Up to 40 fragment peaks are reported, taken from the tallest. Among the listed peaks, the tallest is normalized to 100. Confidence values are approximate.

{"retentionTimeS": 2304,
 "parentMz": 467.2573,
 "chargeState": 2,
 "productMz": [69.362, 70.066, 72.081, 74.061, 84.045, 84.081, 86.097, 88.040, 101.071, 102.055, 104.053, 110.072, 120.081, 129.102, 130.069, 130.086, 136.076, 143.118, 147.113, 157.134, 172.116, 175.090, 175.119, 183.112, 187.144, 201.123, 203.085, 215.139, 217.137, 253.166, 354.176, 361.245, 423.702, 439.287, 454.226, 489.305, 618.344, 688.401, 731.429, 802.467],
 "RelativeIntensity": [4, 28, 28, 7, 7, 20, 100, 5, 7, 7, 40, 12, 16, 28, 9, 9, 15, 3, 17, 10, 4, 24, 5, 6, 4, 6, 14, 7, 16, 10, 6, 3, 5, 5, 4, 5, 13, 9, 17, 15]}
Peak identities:
86.10 L/I immonium
104.05 M immonium
129.10 y1-H2O
175.09 a2
84.08 K-NH3 immonium
731.43 y6
147.11 y1
802.47 y7
203.09 b2
618.34 y5
130.09 y1-NH3
102.06 E immonium
84.05 E-H2O immonium
215.14 internal TI
74.06 T immonium
101.07 Q immonium
489.31 y4
187.14 internal TI-CO
361.25 y3
Rank 1: MAIEQTIK
Estimated confidence: very strong
PTMs: none; Formula: C40H72N10O13S; Precursor error: -0.1 ppm; Backbone bonds with an ion: 6 of 7; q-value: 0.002; Organism: Homo sapiens; Precursor neutral mass: 932.500 Da; Termini: one end was not made by the enzyme; Order not fixed by the main ion series: T6-I7

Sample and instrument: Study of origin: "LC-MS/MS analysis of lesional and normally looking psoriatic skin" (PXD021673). Material from Homo sapiens was analysed. Experimental condition: material: healthy skin; clinical group: healthy volunteer. The peptides come from proteins digested with trypsin. Acquisition: HCD on Q Exactive.